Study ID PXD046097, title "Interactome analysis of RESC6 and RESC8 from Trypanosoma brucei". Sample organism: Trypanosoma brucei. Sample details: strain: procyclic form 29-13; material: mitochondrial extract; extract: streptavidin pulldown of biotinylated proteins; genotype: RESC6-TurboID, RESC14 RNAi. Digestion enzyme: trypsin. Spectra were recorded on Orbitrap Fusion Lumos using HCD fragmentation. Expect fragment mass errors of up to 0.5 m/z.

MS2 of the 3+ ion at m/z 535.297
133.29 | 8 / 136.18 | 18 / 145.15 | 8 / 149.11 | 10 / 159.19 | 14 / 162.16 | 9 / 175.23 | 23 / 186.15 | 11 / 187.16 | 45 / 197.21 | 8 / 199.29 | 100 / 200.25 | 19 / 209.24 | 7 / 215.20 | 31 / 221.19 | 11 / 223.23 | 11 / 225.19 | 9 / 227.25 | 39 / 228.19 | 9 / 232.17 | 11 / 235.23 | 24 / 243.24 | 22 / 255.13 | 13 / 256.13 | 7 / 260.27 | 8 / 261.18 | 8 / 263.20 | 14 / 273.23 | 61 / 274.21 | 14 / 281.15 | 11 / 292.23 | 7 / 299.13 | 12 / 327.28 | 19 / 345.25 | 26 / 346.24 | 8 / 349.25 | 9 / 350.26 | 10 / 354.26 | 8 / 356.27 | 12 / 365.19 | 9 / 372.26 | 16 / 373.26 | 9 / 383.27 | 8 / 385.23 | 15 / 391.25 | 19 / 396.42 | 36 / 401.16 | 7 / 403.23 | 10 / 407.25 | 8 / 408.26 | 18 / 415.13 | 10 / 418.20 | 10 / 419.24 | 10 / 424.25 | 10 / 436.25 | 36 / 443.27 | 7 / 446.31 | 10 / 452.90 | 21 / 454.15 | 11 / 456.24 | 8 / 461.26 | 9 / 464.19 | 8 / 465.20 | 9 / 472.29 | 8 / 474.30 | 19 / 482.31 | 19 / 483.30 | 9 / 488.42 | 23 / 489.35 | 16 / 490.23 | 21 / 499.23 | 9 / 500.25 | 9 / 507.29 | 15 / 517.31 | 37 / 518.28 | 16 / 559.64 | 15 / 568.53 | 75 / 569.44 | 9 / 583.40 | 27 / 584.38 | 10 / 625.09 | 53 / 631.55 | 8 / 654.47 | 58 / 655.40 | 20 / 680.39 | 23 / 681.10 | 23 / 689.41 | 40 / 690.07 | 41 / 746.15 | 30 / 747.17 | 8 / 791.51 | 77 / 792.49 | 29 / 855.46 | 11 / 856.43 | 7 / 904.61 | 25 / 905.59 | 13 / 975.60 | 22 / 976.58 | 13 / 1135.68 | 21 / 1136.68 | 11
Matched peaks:
175.23,y1 +R
274.21,y2 +V
345.25,y3 +A
482.31,y4 +H
583.40,y5 +T
292.23,y5++
654.47,y6 +A
791.51,y7 +H
396.42,y7++
904.61,y8 +L
452.90,y8++
975.60,y9 +A
488.42,y9++
1135.68,y10 +C(+57.02)
568.53,y10++
625.09,y11++ +I
689.41,y12++ +E
746.15,y13++ +L
227.25,b2 +LL
356.27,b3 +E
407.25,b7++
327.28,y3-H2O
209.24,b2-H2O
199.29,a2
584.38,y5 13C
655.40,y6 13C
792.49,y7 13C
905.59,y8 13C
976.58,y9 13C
1136.68,y10 13C
Candidate peptides: {"LLEIC(+57.02)ALHATHAVR": "high, 99%"}
Modifications: carbamidomethylation on C5
Elemental formula: C70H118N22O19S
Explained intensity: 47%
Bonds covered: 13 of 13
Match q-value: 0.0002
From protein: Uncharacterized protein (Tb08.26N11.110, Q582A8)
Protein positions: 258-271
Observed mass: 1602.869 Da
Residues the ladder does not order: none